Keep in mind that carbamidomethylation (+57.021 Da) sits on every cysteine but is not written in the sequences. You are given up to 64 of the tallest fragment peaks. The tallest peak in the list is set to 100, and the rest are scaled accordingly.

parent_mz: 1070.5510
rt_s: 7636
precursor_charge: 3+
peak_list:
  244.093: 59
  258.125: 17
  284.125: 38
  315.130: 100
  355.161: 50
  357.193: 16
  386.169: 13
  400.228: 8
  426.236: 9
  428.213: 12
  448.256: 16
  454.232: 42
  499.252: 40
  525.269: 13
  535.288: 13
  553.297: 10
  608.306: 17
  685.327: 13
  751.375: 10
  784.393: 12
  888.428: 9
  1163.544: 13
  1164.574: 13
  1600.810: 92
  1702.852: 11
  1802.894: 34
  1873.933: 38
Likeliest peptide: DGAAIAWVVPADAVATTPVQIFGAHTDSPGFK
Confidence: 90%
Also possible: none
Formula: C147H221N37O44
Theoretical neutral mass: 3208.6193 Da
Mass error: +3.7 ppm
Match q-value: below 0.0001
Observed mass: 3208.631 Da
Explained peaks:
244.093 b3
258.125 internal-AW
284.125 internal-PAD
315.130 b4
355.161 internal-PADA
357.193 internal-AWV
426.236 internal-TPVQ
428.213 b5
448.256 y4
454.232 internal-PADAV
499.252 b6
525.269 internal-PADAVA
535.288 y5
685.327 b7
751.375 y7
784.393 b8
888.428 y8
1163.544 y11
1600.810 y15
1802.894 y17
1873.933 y18

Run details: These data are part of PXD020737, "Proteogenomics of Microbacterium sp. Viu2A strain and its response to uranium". The biological material was derived from Microbacterium sp. Digestion enzyme: trypsin. Acquisition instrument: Q Exactive HF.